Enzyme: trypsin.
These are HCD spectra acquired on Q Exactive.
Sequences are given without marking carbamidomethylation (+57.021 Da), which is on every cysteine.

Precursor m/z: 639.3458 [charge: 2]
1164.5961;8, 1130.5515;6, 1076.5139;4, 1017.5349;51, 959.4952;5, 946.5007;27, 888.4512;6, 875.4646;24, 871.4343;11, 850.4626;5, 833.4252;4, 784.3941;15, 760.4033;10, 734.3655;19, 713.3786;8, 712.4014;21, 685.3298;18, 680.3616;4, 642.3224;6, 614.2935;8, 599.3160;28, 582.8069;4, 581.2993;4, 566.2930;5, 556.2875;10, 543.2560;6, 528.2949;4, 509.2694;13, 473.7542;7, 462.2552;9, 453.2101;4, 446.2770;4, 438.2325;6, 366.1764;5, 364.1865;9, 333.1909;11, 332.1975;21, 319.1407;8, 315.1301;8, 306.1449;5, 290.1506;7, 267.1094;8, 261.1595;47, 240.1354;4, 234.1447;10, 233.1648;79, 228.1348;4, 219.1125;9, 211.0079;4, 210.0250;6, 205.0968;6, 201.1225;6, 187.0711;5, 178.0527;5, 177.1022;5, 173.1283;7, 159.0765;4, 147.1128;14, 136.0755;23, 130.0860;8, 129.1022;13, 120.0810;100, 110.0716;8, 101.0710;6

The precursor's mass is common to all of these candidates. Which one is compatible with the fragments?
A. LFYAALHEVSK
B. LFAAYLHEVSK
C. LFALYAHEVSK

Candidate B: LFAAYLHEVSK. Per candidate, the matched b and y ions number 11 for A, 16 for B and 14 for C.

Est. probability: 99%
Assignments: y1 (147.1128); y2 (234.1447); y4 (462.2552); y5 (599.3160); y6 (712.4014); y7 (875.4646); y7(2+) (438.2325); y8 (946.5007); y8(2+) (473.7542); y9 (1017.5349); y9(2+) (509.2694); y10 (1164.5961); y10(2+) (582.8069); b2 (261.1595); b3 (332.1975); b5 (566.2930); y1-H2O (129.1022); y1-NH3 (130.0860); y5-H2O (581.2993); a2 (233.1648); FA internal (219.1125); HE internal (267.1094); FAA internal (290.1506); AAY internal (306.1449); HEV internal (366.1764); FAAY internal (453.2101); YLHE internal (543.2560); Imm-H (110.0716); Imm-F (120.0810); Imm-Y (136.0755)